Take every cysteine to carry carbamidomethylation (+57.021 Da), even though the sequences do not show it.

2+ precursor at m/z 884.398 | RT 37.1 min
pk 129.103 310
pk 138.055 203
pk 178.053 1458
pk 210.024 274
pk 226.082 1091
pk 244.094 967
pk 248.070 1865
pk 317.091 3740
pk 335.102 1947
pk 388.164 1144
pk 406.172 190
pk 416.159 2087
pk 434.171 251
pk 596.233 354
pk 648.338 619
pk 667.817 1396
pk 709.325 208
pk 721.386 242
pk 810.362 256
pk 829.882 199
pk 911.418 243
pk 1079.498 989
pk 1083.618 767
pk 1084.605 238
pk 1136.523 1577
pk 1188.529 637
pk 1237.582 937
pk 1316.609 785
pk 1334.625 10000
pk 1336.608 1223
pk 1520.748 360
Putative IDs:
1. SCSVPTGPATTICSSDK, probability 99%
Bonds covered: 10 of 16
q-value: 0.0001
Taxon: Homo sapiens
Neutral mass: 1766.781 Da
Fragment matches: y1-H2O (129.10); b2 (248.07); b3-H2O (317.09); b3 (335.10); a4 (406.17); b4-H2O (416.16); b4 (434.17); y5 (596.23); y13 2+ (667.82); y6 (709.33); y7 (810.36); y8 (911.42); y10 (1079.50); y11 (1136.52); y12 (1237.58); y13-H2O (1316.61); y13 (1334.63); y15 (1520.75)

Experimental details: The analysed material came from Homo sapiens. Recorded for this sample: material: depleted plasma; treatment: adalimumab; clinical group: axial spondyloarthritis, non-responder. The proteins were cleaved with trypsin. Measurements were performed with Q Exactive HF as the instrument.